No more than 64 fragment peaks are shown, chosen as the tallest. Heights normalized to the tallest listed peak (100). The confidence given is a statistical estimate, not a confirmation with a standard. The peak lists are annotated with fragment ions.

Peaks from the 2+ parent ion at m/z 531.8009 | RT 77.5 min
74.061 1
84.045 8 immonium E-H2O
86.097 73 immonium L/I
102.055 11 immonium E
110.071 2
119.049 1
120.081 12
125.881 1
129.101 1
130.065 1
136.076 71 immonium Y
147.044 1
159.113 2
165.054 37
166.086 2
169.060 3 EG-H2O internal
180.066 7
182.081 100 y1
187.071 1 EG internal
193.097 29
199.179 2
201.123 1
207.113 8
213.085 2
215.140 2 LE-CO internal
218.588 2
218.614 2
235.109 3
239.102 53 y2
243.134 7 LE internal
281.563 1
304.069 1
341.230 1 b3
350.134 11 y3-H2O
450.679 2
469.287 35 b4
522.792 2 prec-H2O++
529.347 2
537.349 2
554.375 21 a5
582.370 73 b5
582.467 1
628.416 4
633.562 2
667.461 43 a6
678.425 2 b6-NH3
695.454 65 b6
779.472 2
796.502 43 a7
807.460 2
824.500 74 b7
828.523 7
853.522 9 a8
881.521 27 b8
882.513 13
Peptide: RLAQLLEGY, probability 0.99
Mods: none | Chemical formula: C48H79N13O14 | Theoretical neutral mass: 1061.5869 Da | Mass error: +0.3 ppm | Neutral mass: 1061.587 Da

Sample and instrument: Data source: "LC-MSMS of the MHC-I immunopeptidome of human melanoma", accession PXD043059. The sample derives from Homo sapiens. Conditions of this sample: extract: MHC class I immunoprecipitated peptides. The peptides under study were measured in the absence of a protease digestion step. What were the spectra measured on? orbitrap.